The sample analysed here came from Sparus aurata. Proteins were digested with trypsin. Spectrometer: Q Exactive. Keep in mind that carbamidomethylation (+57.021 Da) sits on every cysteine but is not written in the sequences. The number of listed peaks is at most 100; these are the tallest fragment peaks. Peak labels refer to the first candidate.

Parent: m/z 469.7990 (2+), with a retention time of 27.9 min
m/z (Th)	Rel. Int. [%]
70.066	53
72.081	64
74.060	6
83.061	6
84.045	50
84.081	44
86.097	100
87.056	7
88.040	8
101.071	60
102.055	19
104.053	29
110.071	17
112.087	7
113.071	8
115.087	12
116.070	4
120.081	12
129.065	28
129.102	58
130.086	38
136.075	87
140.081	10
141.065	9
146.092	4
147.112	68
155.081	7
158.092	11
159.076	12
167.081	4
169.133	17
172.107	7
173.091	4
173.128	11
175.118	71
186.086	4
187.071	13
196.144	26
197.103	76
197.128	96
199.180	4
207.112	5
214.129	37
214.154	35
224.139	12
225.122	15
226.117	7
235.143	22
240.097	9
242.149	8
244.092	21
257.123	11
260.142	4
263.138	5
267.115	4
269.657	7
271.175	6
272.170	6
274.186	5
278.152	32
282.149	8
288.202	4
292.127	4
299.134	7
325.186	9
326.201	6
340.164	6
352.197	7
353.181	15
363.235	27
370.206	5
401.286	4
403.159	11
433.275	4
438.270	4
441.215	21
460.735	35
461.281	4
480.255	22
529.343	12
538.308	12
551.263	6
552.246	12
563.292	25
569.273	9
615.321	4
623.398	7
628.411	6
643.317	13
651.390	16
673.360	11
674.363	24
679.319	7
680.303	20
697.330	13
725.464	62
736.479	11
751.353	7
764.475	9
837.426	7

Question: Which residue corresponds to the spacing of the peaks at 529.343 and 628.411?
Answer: The observed gap, 99.068, agrees with the residue mass of valine (V), 99.068.

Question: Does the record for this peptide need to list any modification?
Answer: No reportable modification.

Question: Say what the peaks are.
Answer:
ion	m/z
y1	175.118
y2	288.202
y3	401.286
y4	529.343
y5	628.411
y6	725.464
y6++	363.235
b2	214.129
b5	538.308
b5++	269.657
b6	651.390
b6++	326.201
b7	764.475
y1-NH3	158.092
y2-NH3	271.175
b2-NH3	197.103
a6	623.398
a7	736.479
parent-NH3++	461.281
int(PVQ)	325.186
int(PVQL)	438.270
immonium P	70.066
immonium V	72.081
immonium Q-NH3	84.045
immonium L/I	86.097
immonium Q	101.071
immonium R-NH3	112.087

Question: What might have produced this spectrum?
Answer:
1) GRPVQLIR [0.99]

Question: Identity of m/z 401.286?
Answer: What appears at m/z 401.286 is y3, namely the last 3 residues (LIR), charge 1+.

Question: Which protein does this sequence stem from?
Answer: Calpain 9 (CAPN9, A0A671TLG5), residues 264 to 271.

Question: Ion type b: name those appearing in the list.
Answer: b2, b5, b6 and b7.

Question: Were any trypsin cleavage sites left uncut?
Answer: None.